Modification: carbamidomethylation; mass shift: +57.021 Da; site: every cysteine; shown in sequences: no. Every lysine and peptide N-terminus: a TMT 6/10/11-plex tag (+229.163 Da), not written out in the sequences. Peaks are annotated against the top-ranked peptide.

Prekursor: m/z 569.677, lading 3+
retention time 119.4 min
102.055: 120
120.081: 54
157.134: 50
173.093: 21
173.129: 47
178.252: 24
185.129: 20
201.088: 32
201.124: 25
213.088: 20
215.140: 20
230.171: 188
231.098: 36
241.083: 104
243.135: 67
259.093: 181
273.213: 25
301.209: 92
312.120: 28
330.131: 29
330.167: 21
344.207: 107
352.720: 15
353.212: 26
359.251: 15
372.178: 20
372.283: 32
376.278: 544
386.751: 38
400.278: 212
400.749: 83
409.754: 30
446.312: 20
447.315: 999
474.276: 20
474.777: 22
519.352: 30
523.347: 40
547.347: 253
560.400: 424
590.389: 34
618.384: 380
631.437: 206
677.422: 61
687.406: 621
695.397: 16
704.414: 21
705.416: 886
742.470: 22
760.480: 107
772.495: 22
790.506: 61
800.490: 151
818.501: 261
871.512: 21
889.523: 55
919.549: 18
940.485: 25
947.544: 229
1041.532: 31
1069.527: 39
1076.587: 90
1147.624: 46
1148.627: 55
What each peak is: 376.278 is y1 | 447.315 is y2 | 560.400 is y3 | 631.437 is y4 | 760.480 is y5 | 889.523 is y6 | 301.209 is b1 | 400.278 is b2 | 547.347 is b3 | 618.384 is b4 | 705.416 is b5 | 818.501 is b6 | 947.544 is b7 | 1076.587 is b8 | 1147.624 is b9 | 359.251 is y1-NH3 | 742.470 is y5-H2O | 871.512 is y6-H2O | 695.397 is y11-NH3^2 | 687.406 is b5-H2O | 800.490 is b6-H2O | 273.213 is a1 | 372.283 is a2 | 519.352 is a3 | 590.389 is a4 | 677.422 is a5 | 790.506 is a6 | 919.549 is a7 | 157.134 is AL-CO internal | 173.093 is EA-CO internal | 173.129 is SI-CO internal | 185.129 is AL internal | 201.088 is EA internal | 201.124 is SI internal | 215.140 is IE-CO internal | 231.098 is EE-CO internal | 241.083 is EE-H2O internal | 243.135 is IE internal | 259.093 is EE internal | 312.120 is EEA-H2O internal | 330.131 is EEA internal | 330.167 is SIE internal | 372.178 is IEE internal | 102.055 is imm E | 120.081 is imm F | 230.171 is cleaved tag | 1148.627 is b9 iso1
Plausible peptides:
1. AVFASIEEALAK (high)
Calculated mass: 1706.0020 Da; Source protein: Histone family protein DNA-binding protein (Dhaf_0135, B8FZC1); Residues: 27-38; Observed mass: 1706.009 Da; Cleavage: one end was not made by the enzyme

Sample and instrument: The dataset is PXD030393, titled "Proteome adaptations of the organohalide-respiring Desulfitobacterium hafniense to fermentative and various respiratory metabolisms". Sample: Desulfitobacterium hafniense DCB-2. The sample: strain: DCB-2; material: cells; extract: OFF-Gel peptide fraction; fraction: 01. Digest: trypsin. Measured on Orbitrap Fusion Lumos (HCD).